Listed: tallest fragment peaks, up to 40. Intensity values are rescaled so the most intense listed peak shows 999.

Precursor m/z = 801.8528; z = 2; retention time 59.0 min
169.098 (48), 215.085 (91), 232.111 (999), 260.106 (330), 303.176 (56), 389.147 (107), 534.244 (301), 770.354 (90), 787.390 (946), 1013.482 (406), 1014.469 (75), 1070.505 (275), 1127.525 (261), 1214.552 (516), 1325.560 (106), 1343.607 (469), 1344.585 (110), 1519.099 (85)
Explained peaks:
232.11	a2
260.11	b2
303.18	y3
389.15	b3
534.24	y5
770.35	y8-NH3
787.39	y8
1013.48	y10
1070.51	y11
1127.53	y12
1214.55	y13
1343.61	y14
Peptide call: C[Carbamidomethyl]VESGGPEPGVGC[Propionamide]AGR
Confidence: likely
Observed mass: 1601.691 Da

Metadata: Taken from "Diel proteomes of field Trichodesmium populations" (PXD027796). Hand-picked colonies rinsed in filtered seawater, collected on 0.2 µm filters and flash frozen; SDS protein extraction, tube-gel trypsin digestion; 4 h C18 nanoLC gradient on a Q Exactive HF, MS1 m/z 380-1280, data-dependent acquisition. Sample details: organism: Trichodesmium; material: colonies of mixed morphology; setting: open ocean surface, subtropical Atlantic; extract: SDS protein extract, tryptic digest. Protein cleavage by trypsin. The instrument used was Q Exactive HF.